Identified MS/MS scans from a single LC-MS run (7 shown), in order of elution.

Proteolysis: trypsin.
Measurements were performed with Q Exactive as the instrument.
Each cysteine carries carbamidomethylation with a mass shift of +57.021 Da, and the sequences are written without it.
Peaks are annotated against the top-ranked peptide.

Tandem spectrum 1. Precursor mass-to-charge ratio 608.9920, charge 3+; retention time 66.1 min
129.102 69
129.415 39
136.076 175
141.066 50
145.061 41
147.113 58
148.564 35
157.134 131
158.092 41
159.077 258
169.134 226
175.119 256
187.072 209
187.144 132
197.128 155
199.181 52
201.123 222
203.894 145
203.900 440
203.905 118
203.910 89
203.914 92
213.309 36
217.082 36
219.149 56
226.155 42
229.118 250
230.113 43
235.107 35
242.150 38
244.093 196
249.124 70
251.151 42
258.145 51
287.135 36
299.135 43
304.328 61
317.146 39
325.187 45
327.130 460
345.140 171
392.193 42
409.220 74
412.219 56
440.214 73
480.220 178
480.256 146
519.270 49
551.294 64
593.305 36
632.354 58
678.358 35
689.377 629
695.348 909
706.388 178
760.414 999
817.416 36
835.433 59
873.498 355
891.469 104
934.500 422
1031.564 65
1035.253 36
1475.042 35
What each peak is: [(175.119, "y1 +R"), (409.220, "y3 +AY"), (480.256, "y4 +A"), (551.294, "y5 +A"), (695.348, "y7 +SG"), (891.469, "y9 +PV"), (229.118, "b2 +VE"), (706.388, "b6"), (934.500, "b8 +ID"), (158.092, "y1-NH3"), (392.193, "y3-NH3"), (817.416, "b16-NH3++"), (201.123, "a2"), (287.135, "int. SGAA"), (412.219, "int. PVSGA"), (440.214, "int. NIDP"), (480.220, "int. HNID"), (136.076, "Y immonium")]
Best match: VEILHNIDPVSGAAAYR - confident
Modified residues: none | Precursor error: +0.6 ppm | Explained intensity: 35% | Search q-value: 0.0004 | Measured neutral mass: 1823.954 Da

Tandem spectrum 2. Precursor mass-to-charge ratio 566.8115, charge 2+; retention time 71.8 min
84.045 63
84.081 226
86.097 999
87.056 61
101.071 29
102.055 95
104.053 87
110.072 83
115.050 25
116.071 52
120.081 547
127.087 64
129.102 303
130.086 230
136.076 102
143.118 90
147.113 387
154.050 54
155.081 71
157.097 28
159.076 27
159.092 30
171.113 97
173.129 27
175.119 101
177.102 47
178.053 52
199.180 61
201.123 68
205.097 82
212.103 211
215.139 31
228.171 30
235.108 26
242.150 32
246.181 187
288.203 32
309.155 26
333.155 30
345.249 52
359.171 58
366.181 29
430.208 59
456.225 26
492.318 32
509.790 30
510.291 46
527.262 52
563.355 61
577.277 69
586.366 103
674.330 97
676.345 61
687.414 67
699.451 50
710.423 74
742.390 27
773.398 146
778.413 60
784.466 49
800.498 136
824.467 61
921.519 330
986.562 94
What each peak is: [(147.113, "y1 +K"), (246.181, "y2 +V"), (345.249, "y3 +V"), (492.318, "y4 +F"), (563.355, "y5 +A"), (710.423, "y6 +F"), (824.467, "y7 +N"), (921.519, "y8 +P"), (509.790, "y9++ +P"), (115.050, "b2 +GG"), (212.103, "b3 +P"), (309.155, "b4 +P"), (129.102, "y1-H2O"), (130.086, "y1-NH3"), (228.171, "y2-H2O"), (87.056, "a2"), (333.155, "int. NFA"), (359.171, "int. PNF"), (366.181, "int. FAF"), (430.208, "int. PNFA"), (456.225, "int. PPNF"), (527.262, "int. PPNFA"), (577.277, "int. PNFAF"), (674.330, "int. PPNFAF"), (676.345, "int. PNFAFV"), (84.081, "K-NH3 immonium"), (120.081, "F immonium")]
Best match: GGPPNFAFVVK - confident
Modified residues: none | Precursor error: +0.7 ppm | Explained intensity: 50% | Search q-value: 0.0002 | Measured neutral mass: 1131.608 Da

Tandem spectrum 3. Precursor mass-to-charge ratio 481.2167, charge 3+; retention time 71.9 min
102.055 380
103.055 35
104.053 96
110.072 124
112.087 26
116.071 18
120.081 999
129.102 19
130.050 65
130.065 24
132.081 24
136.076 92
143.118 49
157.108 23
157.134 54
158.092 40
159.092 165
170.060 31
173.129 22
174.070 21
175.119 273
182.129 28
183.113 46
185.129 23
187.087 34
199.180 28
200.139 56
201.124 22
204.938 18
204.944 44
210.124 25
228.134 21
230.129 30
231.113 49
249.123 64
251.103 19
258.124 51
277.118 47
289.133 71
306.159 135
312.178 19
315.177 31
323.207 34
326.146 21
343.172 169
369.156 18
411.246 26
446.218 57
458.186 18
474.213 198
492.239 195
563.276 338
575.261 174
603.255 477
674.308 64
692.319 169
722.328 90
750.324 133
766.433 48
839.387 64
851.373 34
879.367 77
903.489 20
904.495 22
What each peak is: [(175.119, "y1 +R"), (306.159, "y2 +M"), (492.239, "y3 +W"), (563.276, "y4 +A"), (692.319, "y5 +E"), (839.387, "y6 +F"), (343.172, "b3 +RGE"), (474.213, "b4 +M"), (603.255, "b5 +E"), (750.324, "b6 +F"), (879.367, "b7 +E"), (157.108, "y1-H2O"), (158.092, "y1-NH3"), (289.133, "y2-NH3"), (674.308, "y5-H2O"), (326.146, "b3-NH3"), (315.177, "a3"), (446.218, "a4"), (575.261, "a5"), (722.328, "a6"), (851.373, "a7"), (230.129, "int. AW-CO"), (249.123, "int. EF-CO"), (258.124, "int. AW"), (277.118, "int. EF"), (102.055, "E immonium"), (104.053, "M immonium"), (112.087, "R-NH3 immonium"), (120.081, "F immonium"), (159.092, "W immonium")]
Best match: RGEMEFEAWMR - confident
Modified residues: none | Precursor error: +0.3 ppm | Explained intensity: 80% | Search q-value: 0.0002 | Measured neutral mass: 1440.628 Da

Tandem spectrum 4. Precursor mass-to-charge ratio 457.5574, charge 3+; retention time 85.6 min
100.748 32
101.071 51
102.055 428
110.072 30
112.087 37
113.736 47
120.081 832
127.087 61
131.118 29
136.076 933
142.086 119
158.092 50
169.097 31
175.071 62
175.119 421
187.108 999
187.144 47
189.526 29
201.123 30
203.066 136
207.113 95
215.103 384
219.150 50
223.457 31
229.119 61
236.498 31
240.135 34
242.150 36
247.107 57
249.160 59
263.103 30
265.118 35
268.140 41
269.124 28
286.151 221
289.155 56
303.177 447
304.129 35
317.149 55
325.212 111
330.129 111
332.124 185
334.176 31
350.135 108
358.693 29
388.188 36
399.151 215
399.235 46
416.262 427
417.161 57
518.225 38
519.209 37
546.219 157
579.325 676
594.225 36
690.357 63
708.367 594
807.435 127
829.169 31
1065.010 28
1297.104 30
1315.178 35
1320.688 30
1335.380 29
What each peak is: [(175.119, "y1 +R"), (303.177, "y2 +Q"), (416.262, "y3 +L"), (579.325, "y4 +Y"), (708.367, "y5 +E"), (807.435, "y6 +V"), (215.103, "b2 +DV"), (330.129, "b3 +D"), (417.161, "b4 +S"), (158.092, "y1-NH3"), (286.151, "y2-NH3"), (399.235, "y3-NH3"), (690.357, "y5-H2O"), (399.151, "b4-H2O"), (546.219, "b5-H2O"), (187.108, "a2"), (175.071, "int. DS-CO"), (201.123, "int. VE-CO"), (203.066, "int. DS"), (229.119, "int. VE"), (242.150, "int. LQ"), (332.124, "int. DSF-H2O"), (334.176, "int. SFV"), (350.135, "int. DSF"), (101.071, "Q immonium"), (102.055, "E immonium"), (112.087, "R-NH3 immonium"), (120.081, "F immonium"), (136.076, "Y immonium")]
Best match: DVDSFVEYLQR - confident
Modified residues: none | Precursor error: -0.7 ppm | Explained intensity: 84% | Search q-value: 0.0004 | Measured neutral mass: 1369.650 Da

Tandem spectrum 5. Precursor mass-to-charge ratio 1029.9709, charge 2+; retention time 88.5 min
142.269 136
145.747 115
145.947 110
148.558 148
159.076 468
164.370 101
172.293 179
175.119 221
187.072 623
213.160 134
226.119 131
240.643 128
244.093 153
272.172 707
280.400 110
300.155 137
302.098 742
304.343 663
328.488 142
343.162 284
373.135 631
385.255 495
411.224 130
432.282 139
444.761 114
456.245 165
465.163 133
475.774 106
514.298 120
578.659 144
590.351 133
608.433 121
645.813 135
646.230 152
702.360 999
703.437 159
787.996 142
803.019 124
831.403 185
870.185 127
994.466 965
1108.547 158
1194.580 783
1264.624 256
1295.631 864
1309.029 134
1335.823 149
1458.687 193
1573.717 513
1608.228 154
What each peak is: [(175.119, "y1 +R"), (272.172, "y2 +P"), (385.255, "y3 +L"), (514.298, "y4 +E"), (702.360, "y6 +GM"), (831.403, "y7 +E"), (994.466, "y8 +Y"), (1194.580, "y10 +SL"), (1295.631, "y11 +T"), (1458.687, "y12 +Y"), (1573.717, "y13 +D"), (187.072, "b2 +GE"), (302.098, "b3 +D"), (373.135, "b4 +A"), (159.076, "a2"), (300.155, "int. DAL")]
Best match: GEDALDYTSLYEGMELPR - confident
Modified residues: none | Precursor error: +1.0 ppm | Explained intensity: 62% | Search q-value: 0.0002 | Measured neutral mass: 2057.927 Da

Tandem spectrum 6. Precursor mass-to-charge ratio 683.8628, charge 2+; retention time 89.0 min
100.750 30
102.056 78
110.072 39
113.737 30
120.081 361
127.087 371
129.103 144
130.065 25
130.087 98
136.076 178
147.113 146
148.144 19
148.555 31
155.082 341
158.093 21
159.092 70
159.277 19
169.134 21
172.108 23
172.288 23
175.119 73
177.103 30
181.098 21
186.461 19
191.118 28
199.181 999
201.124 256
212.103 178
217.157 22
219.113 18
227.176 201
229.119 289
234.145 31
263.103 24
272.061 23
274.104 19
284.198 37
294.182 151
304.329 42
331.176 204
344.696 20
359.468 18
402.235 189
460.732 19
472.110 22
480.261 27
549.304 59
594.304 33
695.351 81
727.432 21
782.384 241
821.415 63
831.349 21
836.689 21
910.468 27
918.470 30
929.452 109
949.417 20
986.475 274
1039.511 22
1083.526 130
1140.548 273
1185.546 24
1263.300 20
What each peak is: [(147.113, "y1 +K"), (294.182, "y2 +F"), (480.261, "y3 +W"), (594.304, "y4 +N"), (695.351, "y5 +T"), (782.384, "y6 +S"), (929.452, "y7 +F"), (986.475, "y8 +G"), (1083.526, "y9 +P"), (1140.548, "y10 +G"), (227.176, "b2 +LI"), (284.198, "b3 +G"), (129.103, "y1-H2O"), (130.087, "y1-NH3"), (199.181, "a2"), (127.087, "int. GP-CO"), (155.082, "int. GP"), (212.103, "int. GPG"), (120.081, "F immonium"), (159.092, "W immonium")]
Best match: LIGPGFSTNWFK - confident
Modified residues: none | Precursor error: +2.1 ppm | Explained intensity: 66% | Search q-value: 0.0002 | Measured neutral mass: 1365.711 Da

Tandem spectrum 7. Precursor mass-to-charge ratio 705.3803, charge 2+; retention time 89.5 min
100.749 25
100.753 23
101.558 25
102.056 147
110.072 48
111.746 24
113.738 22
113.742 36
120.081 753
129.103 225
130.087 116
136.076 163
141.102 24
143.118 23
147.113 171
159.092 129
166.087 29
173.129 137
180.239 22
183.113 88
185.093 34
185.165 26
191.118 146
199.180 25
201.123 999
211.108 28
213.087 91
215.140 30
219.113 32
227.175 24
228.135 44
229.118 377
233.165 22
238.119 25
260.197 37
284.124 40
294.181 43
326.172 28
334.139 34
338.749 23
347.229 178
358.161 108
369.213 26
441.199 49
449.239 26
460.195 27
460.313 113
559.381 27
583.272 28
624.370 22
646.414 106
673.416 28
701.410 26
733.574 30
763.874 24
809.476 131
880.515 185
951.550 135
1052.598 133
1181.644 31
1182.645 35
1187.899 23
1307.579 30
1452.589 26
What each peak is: [(147.113, "y1 +K"), (260.197, "y2 +L"), (347.229, "y3 +S"), (460.313, "y4 +I"), (559.381, "y5 +V"), (646.414, "y6 +S"), (809.476, "y7 +Y"), (880.515, "y8 +A"), (951.550, "y9 +A"), (1052.598, "y10 +T"), (1181.644, "y11 +E"), (229.118, "b2 +DL"), (358.161, "b3 +E"), (129.103, "y1-H2O"), (130.087, "y1-NH3"), (211.108, "b2-H2O"), (441.199, "b4-H2O"), (583.272, "b6-H2O"), (201.123, "a2"), (102.056, "E immonium"), (136.076, "Y immonium"), (1182.645, "y11 isotope")]
Best match: DLETAAYSVISLK - confident
Modified residues: none | Precursor error: +0.8 ppm | Explained intensity: 60% | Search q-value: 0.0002 | Measured neutral mass: 1408.746 Da